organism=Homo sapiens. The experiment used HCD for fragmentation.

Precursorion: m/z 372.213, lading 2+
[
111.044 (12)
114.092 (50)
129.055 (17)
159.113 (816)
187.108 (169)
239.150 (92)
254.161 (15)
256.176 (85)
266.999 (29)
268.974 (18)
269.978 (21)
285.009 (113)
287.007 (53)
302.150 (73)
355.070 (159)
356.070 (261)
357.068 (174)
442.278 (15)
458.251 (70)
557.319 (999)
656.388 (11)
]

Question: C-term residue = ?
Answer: Tryptophan, written W.

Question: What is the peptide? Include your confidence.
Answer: SVVRPW (prob. 95%)

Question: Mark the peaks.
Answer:
y2: 302.150
y3: 458.251
y4: 557.319
y5: 656.388
b2: 187.108
b4: 442.278
a2: 159.113
int(RP): 254.161
int(VR): 256.176

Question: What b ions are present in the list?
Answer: b2 and b4.